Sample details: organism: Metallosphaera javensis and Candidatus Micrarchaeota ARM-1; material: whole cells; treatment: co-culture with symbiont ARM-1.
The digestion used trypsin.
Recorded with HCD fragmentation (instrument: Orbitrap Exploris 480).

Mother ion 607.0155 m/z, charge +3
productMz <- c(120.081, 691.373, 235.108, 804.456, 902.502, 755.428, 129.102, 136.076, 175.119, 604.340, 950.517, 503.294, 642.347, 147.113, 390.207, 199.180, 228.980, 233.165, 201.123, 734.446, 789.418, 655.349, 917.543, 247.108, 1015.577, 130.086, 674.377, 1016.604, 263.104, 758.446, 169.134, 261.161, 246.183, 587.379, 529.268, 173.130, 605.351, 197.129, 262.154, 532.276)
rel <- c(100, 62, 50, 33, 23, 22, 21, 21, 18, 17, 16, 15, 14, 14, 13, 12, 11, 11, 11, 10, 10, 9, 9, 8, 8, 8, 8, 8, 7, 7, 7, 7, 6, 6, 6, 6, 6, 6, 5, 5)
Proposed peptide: LDKGDIIFLLSTIQSR
Match confidence: 0.99
Elemental formula: C82H139N21O25 | Bond coverage: 11 of 15 | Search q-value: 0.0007 | Precursor neutral mass: 1818.025 Da
Assigned peaks:
120.081,imm. F
175.119,y1
201.123,a2
233.165,IF-CO internal
261.161,IF internal
262.154,y2
390.207,y3
503.294,y4
529.268,b5
604.340,y5
642.347,b6
691.373,y6
755.428,b7
804.456,y7
902.502,b8
917.543,y8
1015.577,b9